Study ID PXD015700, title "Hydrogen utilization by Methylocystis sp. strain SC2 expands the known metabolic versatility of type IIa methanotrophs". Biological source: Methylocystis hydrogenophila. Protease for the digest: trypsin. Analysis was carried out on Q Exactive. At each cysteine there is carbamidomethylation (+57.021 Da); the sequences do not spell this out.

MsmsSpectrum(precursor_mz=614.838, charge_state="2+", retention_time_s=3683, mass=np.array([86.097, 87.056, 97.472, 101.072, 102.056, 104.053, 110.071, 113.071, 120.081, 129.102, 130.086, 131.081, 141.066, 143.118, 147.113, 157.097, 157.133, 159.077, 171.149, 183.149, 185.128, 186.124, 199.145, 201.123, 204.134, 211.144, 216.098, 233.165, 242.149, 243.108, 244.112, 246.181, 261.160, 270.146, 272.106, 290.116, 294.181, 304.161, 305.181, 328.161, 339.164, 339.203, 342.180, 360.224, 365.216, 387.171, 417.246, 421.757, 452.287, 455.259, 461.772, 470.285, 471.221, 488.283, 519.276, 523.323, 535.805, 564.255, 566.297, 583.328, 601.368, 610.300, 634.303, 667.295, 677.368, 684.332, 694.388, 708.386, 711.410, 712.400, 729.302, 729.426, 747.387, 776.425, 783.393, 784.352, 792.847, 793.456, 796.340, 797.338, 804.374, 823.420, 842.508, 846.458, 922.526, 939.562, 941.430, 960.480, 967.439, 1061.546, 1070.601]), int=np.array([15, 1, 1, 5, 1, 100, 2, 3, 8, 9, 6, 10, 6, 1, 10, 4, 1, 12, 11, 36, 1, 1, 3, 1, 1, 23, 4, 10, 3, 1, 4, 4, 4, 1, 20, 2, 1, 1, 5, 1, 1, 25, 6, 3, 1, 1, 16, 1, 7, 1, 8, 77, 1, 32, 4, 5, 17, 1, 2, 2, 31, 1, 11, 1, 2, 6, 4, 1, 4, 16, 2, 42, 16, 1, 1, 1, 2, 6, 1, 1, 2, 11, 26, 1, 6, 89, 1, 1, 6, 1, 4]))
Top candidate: GTMPLQIAGNVK
P(correct): 99%
Alternative assignments: none close
Chemical formula: C53H93N15O16S | Theoretical neutral mass: 1227.6645 Da | Order taken from the database: G1-T2
Assigned peaks: {"86.10": "immonium L/I", "87.06": "immonium N", "101.07": "immonium Q", "104.05": "immonium M", "129.10": "y(1)-H2O", "130.09": "y(1)-NH3", "131.08": "a(2)", "141.07": "b(2)-H2O", "147.11": "y(1)", "157.13": "internal IA-CO", "159.08": "b(2)", "183.15": "internal PL-CO", "185.13": "internal IA", "211.14": "internal PL", "242.15": "internal LQ", "243.11": "internal AGN", "246.18": "y(2)", "272.11": "b(3)-H2O", "290.12": "b(3)", "339.20": "internal PLQ", "342.18": "internal AGNV", "360.22": "y(3)", "365.22": "y(7)++", "387.17": "b(4)", "417.25": "y(4)", "421.76": "y(8)++", "452.29": "internal PLQI", "461.77": "y(9)-NH3++", "470.29": "y(9)++", "488.28": "y(5)", "523.32": "internal PLQIA", "535.81": "y(10)++", "601.37": "y(6)", "610.30": "b(6)-H2O", "712.40": "y(7)-NH3", "729.43": "y(7)", "842.51": "y(8)", "939.56": "y(9)", "1070.60": "y(10)"}